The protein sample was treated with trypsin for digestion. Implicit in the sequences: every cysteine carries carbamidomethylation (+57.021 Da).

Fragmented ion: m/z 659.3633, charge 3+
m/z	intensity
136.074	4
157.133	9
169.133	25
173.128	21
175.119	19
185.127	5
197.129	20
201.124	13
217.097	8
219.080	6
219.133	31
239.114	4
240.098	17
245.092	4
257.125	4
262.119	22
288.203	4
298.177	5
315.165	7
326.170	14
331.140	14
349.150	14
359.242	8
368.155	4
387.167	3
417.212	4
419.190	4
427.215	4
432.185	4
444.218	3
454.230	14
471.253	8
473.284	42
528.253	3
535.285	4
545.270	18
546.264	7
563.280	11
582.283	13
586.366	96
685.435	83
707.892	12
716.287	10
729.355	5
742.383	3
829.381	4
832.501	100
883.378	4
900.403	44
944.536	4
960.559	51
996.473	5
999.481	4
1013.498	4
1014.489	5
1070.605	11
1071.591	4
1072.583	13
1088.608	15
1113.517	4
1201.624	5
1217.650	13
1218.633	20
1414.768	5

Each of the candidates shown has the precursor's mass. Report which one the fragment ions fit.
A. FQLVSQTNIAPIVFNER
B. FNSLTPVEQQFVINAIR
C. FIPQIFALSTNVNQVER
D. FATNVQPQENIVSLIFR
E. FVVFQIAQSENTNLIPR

FNSLTPVEQQFVINAIR (B). Per candidate, the matched b and y ions number 1 for A, 13 for B, 1 for C, 1 for D and 2 for E.

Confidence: highly likely
Identified fragments: y1 = 175.119, y2 = 288.203, y3 = 359.242, y4 = 473.284, y5 = 586.366, y6 = 685.435, y7 = 832.501, y8 = 960.559, y9 = 1088.608, y10 = 1217.650, b2 = 262.119, b3 = 349.150, b5 = 563.280, y9-17 = 1071.591, b2-17 = 245.092, b3-18 = 331.140, b4-18 = 444.218, b5-18 = 545.270, b7-17 = 742.383, b9-17 = 999.481, a5 = 535.285, internal AI-28 = 157.133, internal PV-28 = 169.133, internal SL-28 = 173.128, internal AI = 185.127, internal PV = 197.129, internal SL = 201.124, internal QQ = 257.125, internal TPV = 298.177, internal NSL = 315.165, internal PVE = 326.170, internal TPVE = 427.215, internal PVEQ = 454.230, internal PVEQQ = 582.283, internal PVEQQF = 729.355